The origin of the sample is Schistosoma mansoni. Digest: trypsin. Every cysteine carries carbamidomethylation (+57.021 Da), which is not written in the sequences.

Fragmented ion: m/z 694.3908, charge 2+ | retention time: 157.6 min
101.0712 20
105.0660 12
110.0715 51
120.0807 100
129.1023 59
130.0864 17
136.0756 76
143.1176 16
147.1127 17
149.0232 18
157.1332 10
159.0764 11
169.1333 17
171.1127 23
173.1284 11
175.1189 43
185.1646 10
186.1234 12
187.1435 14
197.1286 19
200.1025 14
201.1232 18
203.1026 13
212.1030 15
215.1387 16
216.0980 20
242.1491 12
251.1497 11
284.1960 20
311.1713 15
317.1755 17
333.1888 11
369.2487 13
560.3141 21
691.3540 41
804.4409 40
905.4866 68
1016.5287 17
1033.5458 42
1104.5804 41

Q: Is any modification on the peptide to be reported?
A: No, none to report.

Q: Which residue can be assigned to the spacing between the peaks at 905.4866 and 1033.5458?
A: The gap comes to 128.0592. The residue that fits is glutamine (Q), residue mass 128.0586.

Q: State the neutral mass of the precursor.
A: The expression (m/z − 1.00728) × 2 evaluates to 1386.767 Da.

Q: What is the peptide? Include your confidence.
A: LGIAQTLMNLASR [99%]

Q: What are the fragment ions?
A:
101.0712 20 immonium Q
105.0660 12 ?
110.0715 51 ?
120.0807 100 ?
129.1023 59 ?
130.0864 17 ?
136.0756 76 ?
143.1176 16 a2
147.1127 17 ?
149.0232 18 ?
157.1332 10 ?
159.0764 11 ?
169.1333 17 ?
171.1127 23 b2
173.1284 11 ?
175.1189 43 y1
185.1646 10 ?
186.1234 12 ?
187.1435 14 ?
197.1286 19 ?
200.1025 14 ?
201.1232 18 ?
203.1026 13 ?
212.1030 15 ?
215.1387 16 ?
216.0980 20 ?
242.1491 12 internal GIA
251.1497 11 ?
284.1960 20 b3
311.1713 15 ?
317.1755 17 ?
333.1888 11 y3
369.2487 13 ?
560.3141 21 y5
691.3540 41 y6
804.4409 40 y7
905.4866 68 y8
1016.5287 17 ?
1033.5458 42 y9
1104.5804 41 y10

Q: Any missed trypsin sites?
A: Zero missed sites.

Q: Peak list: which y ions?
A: y1, y3, y5, y6, y7, y8, y9 and y10.